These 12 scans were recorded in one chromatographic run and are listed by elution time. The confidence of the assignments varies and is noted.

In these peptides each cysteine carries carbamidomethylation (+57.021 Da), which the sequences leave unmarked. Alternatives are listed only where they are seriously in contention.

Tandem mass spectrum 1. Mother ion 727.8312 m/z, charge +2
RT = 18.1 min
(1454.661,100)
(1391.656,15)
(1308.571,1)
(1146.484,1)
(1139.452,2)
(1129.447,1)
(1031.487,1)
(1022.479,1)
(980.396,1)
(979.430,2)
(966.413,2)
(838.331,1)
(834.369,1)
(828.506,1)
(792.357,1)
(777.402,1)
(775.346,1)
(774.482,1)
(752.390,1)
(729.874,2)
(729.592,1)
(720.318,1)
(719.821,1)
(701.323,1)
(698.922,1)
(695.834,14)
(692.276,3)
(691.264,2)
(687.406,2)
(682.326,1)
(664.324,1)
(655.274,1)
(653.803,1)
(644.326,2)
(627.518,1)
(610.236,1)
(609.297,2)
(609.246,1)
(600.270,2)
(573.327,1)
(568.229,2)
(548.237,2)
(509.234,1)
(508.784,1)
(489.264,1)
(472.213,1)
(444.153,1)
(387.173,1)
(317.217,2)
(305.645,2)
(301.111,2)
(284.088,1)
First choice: M[+15.9949]REEEFQGDAVK
Probability: 0.90
Annotation:
parent 1454.661
parent-CH4SO(2+) 695.834
y3 317.217
b5 691.264
b7 966.413
y5 489.264
y9 1022.479
b6 838.331
b11 1308.571

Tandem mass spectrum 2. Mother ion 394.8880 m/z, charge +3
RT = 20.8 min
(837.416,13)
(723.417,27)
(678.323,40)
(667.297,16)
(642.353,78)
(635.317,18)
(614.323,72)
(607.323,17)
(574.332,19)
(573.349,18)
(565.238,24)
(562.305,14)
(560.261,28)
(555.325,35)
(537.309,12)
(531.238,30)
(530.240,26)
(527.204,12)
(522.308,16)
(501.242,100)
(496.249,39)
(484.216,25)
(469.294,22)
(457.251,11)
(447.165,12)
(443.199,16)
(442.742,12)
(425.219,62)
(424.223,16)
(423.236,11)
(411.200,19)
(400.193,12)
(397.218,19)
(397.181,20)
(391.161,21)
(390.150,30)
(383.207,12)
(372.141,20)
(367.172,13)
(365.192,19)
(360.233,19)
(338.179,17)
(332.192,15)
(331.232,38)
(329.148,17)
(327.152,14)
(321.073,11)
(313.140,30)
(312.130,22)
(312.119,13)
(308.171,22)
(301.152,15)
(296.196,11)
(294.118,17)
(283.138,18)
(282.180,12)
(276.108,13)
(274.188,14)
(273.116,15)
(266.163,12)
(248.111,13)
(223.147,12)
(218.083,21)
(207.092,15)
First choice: QAELVSSHIAK
Probability: 0.90
Annotation:
y6 642.353
y3 331.232
y5 555.325
y7-H2O 723.417
b3 329.148
b4-H2O 424.223
a3 301.152
b3-NH3 312.119
y5-H2O 537.309

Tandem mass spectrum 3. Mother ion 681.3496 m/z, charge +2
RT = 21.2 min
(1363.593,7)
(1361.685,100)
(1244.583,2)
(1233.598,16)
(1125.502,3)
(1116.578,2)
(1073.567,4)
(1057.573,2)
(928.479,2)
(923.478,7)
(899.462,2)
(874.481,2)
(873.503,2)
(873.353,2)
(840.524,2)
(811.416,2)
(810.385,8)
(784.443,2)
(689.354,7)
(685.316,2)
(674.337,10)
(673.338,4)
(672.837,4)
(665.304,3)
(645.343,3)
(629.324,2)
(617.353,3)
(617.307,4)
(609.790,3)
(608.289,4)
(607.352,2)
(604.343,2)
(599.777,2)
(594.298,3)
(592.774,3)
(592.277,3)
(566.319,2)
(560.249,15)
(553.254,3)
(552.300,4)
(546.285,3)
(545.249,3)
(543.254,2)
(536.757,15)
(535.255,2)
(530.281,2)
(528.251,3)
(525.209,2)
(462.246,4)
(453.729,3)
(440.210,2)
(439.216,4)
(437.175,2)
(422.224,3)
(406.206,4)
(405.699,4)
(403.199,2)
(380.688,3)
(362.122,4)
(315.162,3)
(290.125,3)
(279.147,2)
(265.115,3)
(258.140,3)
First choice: KCEAAIHLYEK
Probability: 0.99
Annotation:
parent 1361.685
y10 1233.598
b5 560.249
b7 810.385
y5 689.354
b8 923.478
y4 552.300
b6 673.338
y3 439.216
y10(2+) 617.307
y9 1073.567
parent-NH3(2+) 672.837
b8(2+) 462.246
b10(2+) 608.289
b7(2+) 405.699
b8-NH3(2+) 453.729
y2-H2O 258.140
b9-NH3(2+) 535.255
y6-H2O 784.443
b10-NH3(2+) 599.777
int. HLYE 543.254

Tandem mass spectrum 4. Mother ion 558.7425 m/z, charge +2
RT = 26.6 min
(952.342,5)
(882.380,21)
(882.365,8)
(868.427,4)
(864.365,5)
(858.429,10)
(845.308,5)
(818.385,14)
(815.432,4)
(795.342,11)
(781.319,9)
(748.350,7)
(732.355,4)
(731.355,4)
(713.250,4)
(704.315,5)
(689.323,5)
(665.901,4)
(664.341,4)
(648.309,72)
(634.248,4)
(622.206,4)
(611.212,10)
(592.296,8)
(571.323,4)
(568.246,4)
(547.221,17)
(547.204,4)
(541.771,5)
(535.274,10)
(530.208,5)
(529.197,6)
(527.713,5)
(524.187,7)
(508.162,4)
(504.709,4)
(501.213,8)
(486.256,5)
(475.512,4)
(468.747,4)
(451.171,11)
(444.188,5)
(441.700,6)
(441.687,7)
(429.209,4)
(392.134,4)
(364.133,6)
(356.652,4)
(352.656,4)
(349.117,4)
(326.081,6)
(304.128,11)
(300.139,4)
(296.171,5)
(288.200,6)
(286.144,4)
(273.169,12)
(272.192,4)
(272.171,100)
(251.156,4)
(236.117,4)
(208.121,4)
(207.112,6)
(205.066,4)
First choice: SFSM[+15.9949]GGFDPR
Probability: 0.90
Annotation:
y2 272.171
y6 648.309
y8 882.380
b4-H2O 451.171
y7 795.342
b3-H2O 304.128
y8(2+) 441.687
a2 207.112
y8-H2O 864.365
b8 845.308
int. SM[+15.9949]GG 349.117

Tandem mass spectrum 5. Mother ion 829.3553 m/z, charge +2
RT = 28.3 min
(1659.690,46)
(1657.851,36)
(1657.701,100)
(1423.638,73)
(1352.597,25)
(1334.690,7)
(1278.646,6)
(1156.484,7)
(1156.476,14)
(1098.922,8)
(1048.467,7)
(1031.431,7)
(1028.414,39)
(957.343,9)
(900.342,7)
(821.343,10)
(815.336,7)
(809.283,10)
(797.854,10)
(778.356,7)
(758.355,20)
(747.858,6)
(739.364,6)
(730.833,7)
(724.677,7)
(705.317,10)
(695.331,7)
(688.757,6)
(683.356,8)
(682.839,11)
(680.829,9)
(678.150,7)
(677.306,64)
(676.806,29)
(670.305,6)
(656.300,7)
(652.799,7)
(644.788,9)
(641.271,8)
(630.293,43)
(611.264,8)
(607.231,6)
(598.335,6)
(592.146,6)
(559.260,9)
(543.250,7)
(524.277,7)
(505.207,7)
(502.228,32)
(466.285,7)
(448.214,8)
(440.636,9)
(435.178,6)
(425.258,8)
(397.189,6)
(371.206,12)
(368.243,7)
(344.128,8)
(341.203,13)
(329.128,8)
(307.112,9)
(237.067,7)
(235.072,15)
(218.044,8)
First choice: SM[+15.9949]APVGAGASMADMM[+15.9949]AK
Probability: 0.45
Competing matches: SM[+15.9949]APVGAGASMADM[+15.9949]MAK 0.35; SM[+15.9949]APVGAGASM[+15.9949]ADMMAK 0.10
Annotation, taking the likeliest candidate:
parent 1657.701
y15 1423.638
b7 630.293
y10 1028.414
b5 502.228
y14(2+) 676.806
y14 1352.597
b9 758.355
b2 235.072
y12 1156.476
b6 559.260
y5 611.264

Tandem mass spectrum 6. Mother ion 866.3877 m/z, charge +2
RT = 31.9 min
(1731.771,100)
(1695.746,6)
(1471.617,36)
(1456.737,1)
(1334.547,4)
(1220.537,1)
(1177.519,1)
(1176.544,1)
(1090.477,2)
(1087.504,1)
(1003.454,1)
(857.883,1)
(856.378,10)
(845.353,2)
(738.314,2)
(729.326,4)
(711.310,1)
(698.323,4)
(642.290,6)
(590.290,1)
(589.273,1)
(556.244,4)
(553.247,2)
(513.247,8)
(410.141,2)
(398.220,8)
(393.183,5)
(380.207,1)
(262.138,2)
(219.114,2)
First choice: FIHDESFGTAAYMDK
Probability: 0.99
Annotation:
parent 1731.771
y13 1471.617
y8 856.378
b4 513.247
b3 398.220
b5 642.290
y3 393.183
b6 729.326
y6 698.323
y12 1334.547
y4 556.244
y10 1090.477
y2 262.138
int. YMD 410.141
b10(2+) 553.247
parent-NH3(2+) 857.883
y9 1003.454
b6-H2O 711.310
b11 1176.544
b3-H2O 380.207
b10-H2O 1087.504

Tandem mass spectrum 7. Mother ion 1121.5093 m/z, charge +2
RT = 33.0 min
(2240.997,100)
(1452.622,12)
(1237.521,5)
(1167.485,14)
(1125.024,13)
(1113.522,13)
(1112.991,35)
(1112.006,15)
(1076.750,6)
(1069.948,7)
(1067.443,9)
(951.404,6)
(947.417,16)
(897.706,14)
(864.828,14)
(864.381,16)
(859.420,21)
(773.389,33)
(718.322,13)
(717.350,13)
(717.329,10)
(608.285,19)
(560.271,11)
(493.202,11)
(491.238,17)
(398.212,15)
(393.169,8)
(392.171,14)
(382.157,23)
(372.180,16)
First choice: LEEAYALSQATNSM[+15.9949]PEVCGR
Probability: 0.90
Annotation:
parent-NH3(2+) 1112.991
b8-H2O 859.420
y4 491.238
y7 864.381
b3 372.180
y3 392.171
y13 1452.622
y6 717.329
y8 951.404
y11 1237.521

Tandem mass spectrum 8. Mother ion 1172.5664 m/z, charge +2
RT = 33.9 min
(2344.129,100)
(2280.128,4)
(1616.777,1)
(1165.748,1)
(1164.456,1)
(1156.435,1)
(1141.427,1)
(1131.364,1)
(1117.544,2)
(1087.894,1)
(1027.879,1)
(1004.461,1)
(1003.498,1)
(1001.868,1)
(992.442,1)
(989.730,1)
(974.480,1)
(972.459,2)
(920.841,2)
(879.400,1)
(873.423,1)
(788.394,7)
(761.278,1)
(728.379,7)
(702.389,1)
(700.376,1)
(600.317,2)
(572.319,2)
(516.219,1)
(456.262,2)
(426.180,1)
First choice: ICGGLVQPM[+15.9949]PSALSEPQASETR
Probability: 0.90
Annotation:
parent 2344.129
b7 728.379
y7 788.394
a6 572.319
b9 972.459
b6 600.317
y10 1117.544
y15 1616.777
a7 700.376
y9 1004.461

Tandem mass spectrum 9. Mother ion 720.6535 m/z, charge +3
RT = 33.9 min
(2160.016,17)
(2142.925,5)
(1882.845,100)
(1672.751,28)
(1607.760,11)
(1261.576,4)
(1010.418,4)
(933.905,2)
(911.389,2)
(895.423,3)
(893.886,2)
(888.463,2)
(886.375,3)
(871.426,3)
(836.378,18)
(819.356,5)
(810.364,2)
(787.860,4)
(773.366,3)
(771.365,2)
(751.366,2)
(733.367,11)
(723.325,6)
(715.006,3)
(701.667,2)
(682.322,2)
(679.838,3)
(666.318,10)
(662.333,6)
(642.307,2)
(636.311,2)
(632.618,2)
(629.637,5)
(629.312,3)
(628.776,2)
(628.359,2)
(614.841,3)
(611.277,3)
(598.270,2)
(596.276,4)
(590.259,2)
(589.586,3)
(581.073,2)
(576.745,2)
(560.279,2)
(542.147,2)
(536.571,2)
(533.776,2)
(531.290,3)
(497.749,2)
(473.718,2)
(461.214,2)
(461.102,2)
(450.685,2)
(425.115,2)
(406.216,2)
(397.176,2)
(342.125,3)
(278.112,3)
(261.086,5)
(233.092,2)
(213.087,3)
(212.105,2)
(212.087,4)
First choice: YNPNPEDAEM[+15.9949]LHAMADAVR
Probability: 0.90
Annotation:
y17 1882.845
y15(2+) 836.378
y7 733.367
y15-CH4SO 1607.760
y13(2+) 723.325
y6 662.333
b2-NH3 261.086
y14(2+) 787.860
b2 278.112
y5 531.290
int. NP 212.105

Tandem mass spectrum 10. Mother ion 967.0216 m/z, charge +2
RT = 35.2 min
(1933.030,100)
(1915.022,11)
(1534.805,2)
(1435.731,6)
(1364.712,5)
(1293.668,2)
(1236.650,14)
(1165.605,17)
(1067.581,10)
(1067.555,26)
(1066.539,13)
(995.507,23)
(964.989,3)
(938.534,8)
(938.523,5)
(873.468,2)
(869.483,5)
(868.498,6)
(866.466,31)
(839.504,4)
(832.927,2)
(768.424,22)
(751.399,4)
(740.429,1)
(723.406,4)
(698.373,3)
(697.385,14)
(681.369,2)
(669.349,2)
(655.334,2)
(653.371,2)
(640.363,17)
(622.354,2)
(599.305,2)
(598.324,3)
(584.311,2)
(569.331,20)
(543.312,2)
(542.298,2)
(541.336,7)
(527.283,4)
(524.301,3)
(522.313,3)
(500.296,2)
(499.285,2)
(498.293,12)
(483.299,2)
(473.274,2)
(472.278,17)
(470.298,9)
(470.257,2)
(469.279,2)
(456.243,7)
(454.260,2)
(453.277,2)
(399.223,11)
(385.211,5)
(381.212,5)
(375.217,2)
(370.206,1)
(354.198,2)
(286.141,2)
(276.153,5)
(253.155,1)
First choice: IGVEVAQAVAEPEPAPVEK
Probability: 0.99
Annotation:
parent 1933.030
y8 866.466
y9 995.507
b8 768.424
b6 569.331
y4 472.278
y6 640.363
y11 1165.605
b7 697.385
y12 1236.650
y10 1066.539
b5 498.293
b4 399.223
b11 1067.581
a5 470.298
b10 938.534
a6 541.336
y14 1435.731
y13 1364.712
b4-H2O 381.212
int. GVEV 385.211
y2 276.153
b8-NH3 751.399
b13 1293.668
int. GVE 286.141
y5 543.312
y3 375.217
y6-H2O 622.354
y17-NH3(2+) 873.468
y15 1534.805
y4-H2O 454.260
int. VAQA 370.206
a8 740.429

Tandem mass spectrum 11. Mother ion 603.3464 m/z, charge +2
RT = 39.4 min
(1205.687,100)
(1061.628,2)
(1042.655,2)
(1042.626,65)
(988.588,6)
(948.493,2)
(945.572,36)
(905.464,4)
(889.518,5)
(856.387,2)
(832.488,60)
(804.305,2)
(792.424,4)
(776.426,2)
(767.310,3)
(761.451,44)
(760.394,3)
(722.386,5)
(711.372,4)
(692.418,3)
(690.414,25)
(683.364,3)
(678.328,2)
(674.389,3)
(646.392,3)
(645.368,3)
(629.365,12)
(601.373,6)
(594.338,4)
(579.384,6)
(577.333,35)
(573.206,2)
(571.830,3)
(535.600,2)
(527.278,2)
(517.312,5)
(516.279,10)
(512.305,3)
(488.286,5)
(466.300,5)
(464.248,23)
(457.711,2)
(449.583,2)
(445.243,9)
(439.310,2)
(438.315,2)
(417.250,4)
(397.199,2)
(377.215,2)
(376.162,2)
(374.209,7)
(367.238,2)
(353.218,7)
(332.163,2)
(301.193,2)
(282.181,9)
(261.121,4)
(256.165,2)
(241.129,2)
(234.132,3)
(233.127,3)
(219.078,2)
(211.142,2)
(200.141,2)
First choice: YPLAALISTTR
Probability: 0.99
Annotation:
parent 1205.687
y10 1042.626
y8 832.488
y7 761.451
y9 945.572
y5 577.333
y6 690.414
y4 464.248
b6 629.365
b5 516.279
int. PLA 282.181
b4 445.243
b3 374.209
int. PLAA 353.218
a6 601.373
int. PLAALI 579.384
a5 488.286
int. PLAAL 466.300
parent-H2O(2+) 594.338
b2 261.121
a4 417.250
a2 233.127
int. LAA 256.165
int. PL 211.142
y3 377.215

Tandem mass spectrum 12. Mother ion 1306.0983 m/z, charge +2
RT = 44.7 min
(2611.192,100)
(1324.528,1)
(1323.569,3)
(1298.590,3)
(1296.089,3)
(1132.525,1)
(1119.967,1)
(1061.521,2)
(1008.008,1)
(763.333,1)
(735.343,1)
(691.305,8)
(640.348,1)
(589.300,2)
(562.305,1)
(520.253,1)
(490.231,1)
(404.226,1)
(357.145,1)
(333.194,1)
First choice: FGAVDVLMNNAGVGGGGDAFAGDDAWK
Probability: 0.90
Annotation:
parent 2611.192
y6 691.305
y14 1323.569
b6 589.300
b10 1061.521
y3 404.226
b11 1132.525
y2 333.194
b5 490.231

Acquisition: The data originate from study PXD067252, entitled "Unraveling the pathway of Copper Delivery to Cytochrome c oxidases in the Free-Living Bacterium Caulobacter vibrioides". The sample material stems from Caulobacter vibrioides NA1000. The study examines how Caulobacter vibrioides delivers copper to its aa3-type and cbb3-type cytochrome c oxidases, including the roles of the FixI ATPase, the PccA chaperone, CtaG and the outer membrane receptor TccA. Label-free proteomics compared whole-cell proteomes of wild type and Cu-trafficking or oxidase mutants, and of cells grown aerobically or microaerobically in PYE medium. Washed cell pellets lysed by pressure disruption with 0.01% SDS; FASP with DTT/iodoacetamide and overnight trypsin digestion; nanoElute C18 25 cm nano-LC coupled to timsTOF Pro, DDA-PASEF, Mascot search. Sample details: strain: NA1000; material: whole cells. Digestion was done with trypsin. Instrument | timsTOF Pro.